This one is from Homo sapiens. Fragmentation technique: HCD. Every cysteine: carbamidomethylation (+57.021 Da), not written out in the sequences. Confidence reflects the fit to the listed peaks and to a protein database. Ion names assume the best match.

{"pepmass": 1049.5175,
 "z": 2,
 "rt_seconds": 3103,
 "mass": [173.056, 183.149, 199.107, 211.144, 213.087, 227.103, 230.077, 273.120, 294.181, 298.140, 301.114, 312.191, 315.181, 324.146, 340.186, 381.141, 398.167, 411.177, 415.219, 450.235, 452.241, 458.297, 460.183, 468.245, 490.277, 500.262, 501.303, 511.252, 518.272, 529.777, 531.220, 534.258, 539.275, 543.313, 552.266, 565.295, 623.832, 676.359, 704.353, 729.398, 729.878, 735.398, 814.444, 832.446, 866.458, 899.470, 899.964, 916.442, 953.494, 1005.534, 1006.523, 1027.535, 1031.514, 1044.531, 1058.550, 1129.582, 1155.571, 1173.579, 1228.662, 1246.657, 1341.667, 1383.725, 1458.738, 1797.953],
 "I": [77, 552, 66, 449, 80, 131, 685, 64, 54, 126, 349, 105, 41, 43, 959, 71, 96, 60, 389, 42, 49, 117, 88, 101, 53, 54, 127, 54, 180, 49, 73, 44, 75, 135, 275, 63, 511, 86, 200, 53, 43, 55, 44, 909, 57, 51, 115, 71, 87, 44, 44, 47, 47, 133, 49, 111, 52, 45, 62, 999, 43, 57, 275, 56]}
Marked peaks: 415.22 y4 | 543.31 y5 +K | 729.40 y6 +W | 866.46 y7 +H | 1246.66 y11 | 623.83 y11^2 | 1458.74 y13 +PD | 729.88 y13^2 | 899.47 y16^2 +PIE | 173.06 b1 +(+43.01)-E | 230.08 b2 +G | 301.11 b3 +A | 398.17 b4 +P | 511.25 b5 +I | 518.27 y9-NH3^2 | 273.12 a3 | 183.15 PI-CO internal | 199.11 EP-CO internal | 211.14 PI internal | 213.09 PD internal | 227.10 EP internal | 294.18 PPV internal | 298.14 PEA internal | 315.18 WK internal | 324.15 HW internal | 340.19 PIE internal | 411.18 SHW internal | 452.24 HWK internal | 539.28 SHWK internal | 552.27 PIEPD internal | 704.35 PPVSHW internal | 735.40 PVSHWK internal
Best candidate: (+43.01)-EGAPIEPDPPVSHWKPEAV
Certainty: confident, 99%
Next best: none found
Modifications: carbamylation on the N-terminus
Share of listed intensity explained: 70%
Bond coverage: 11 of 18
Source protein: Serine/threonine-protein phosphatase PGAM5, mitochondrial (PGAM5, Q96HS1)
Protein positions: 177-195
Organism: Homo sapiens
Order not fixed by the main ion series: P7-D8, P9-S12, P16-V19